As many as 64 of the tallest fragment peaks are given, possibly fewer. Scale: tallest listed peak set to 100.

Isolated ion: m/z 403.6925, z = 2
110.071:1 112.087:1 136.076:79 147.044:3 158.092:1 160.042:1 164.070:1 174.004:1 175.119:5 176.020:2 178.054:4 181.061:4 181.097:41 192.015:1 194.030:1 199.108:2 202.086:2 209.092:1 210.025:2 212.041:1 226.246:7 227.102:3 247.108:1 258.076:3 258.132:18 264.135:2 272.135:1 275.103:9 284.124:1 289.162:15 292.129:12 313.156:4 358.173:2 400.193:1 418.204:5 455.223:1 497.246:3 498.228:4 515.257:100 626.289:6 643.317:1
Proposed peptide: YQPEGGR - 99%
Modifications: none
Formula: C34H51N11O12
Calculated monoisotopic mass: 805.3719 Da
Matched intensity: 78%
Cleavages seen: 5 of 6
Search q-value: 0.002
From protein: Myelin protein P0 (MPZ, P25189)
Position in protein: 68-74
Species: Homo sapiens
Neutral mass: 805.370 Da
What each peak is: imm. R-NH3 at 112.09, imm. Y at 136.08, y1-NH3 at 158.09, y1 at 175.12, int. PE-CO at 199.11, int. PE-H2O at 209.09, int. PE at 227.10, y5++ at 258.13, a2 at 264.14, y3-NH3 at 272.14, b2-NH3 at 275.10, int. PEG at 284.12, y3 at 289.16, b2 at 292.13, y6-H2O++ at 313.16, y4-H2O at 400.19, y4 at 418.20, y5-H2O at 497.25, y5-NH3 at 498.23, y5 at 515.26, y6-NH3 at 626.29, y6 at 643.32

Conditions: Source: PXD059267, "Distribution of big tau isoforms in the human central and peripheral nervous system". Sample organism: Homo sapiens. The study maps the distribution of big tau, a longer tau isoform containing exon 4a-long of MAPT, across human central and peripheral nervous tissues by mass spectrometry. These runs analyse tryptic digests of human spinal cord, sciatic nerve and brain tissue to confirm the big tau sequence. Tissue homogenates; tau immunoprecipitated with antibody cocktail, reduced/alkylated, on-bead trypsin digestion, HLB desalting; nanoLC C18 (HSS T3) 55 min gradient on Orbitrap Exploris 480, positive mode DDA with HCD. The proteins were cleaved with trypsin. MS2 spectra: HCD, acquired on Orbitrap Exploris 480.